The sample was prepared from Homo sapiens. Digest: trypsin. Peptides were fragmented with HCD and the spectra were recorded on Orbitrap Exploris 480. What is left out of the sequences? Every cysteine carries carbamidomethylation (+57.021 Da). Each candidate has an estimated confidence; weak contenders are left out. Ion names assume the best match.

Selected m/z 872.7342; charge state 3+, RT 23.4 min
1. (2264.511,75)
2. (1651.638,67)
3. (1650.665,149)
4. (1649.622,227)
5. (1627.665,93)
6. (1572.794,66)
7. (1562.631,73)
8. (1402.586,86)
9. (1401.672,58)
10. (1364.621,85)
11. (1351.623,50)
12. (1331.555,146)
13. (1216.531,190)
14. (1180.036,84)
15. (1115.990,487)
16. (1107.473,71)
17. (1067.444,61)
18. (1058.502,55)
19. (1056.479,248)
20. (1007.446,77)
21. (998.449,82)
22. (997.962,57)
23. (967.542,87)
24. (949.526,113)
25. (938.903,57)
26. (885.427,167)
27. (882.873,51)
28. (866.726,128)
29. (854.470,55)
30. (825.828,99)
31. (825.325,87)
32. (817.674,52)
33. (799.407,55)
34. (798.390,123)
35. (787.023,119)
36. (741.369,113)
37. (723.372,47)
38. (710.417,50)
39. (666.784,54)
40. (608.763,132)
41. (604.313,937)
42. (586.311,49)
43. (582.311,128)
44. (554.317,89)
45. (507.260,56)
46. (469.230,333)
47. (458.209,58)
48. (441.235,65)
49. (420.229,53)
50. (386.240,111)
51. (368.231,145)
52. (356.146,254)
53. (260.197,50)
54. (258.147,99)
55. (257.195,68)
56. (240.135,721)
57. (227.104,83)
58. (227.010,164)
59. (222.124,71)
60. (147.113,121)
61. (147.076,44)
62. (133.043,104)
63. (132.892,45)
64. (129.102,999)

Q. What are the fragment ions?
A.
147.11 → y1
260.20 → y2
420.23 → y3
507.26 → y4
604.31 → y5
798.39 → y7
885.43 → y8
1056.48 → y10
1216.53 → y11
608.76 → y11 2+
1331.56 → y12
1402.59 → y13
1562.63 → y14
1649.62 → y15
825.33 → y15 2+
1067.44 → y19 2+
1115.99 → y20 2+
1180.04 → y21 2+
787.02 → y21 3+
258.15 → b2
386.24 → b3
741.37 → b6
854.47 → b7
967.54 → b8
129.10 → y1-H2O
586.31 → y5-H2O
1107.47 → y20-NH3 2+
240.14 → b2-H2O
368.23 → b3-H2O
723.37 → b6-H2O
949.53 → b8-H2O
998.45 → b18-NH3 2+
866.73 → precursor-H2O 3+
227.10 → internal PE
257.20 → internal KK
356.15 → internal PEE
458.21 → internal PSCL
469.23 → internal PEEL
582.31 → internal PEELI
133.04 → Imm-C(cam)
825.83 → y15 2+ isotope

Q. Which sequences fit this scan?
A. EKKPEELISCADCGNSGHPSCLK (0.99)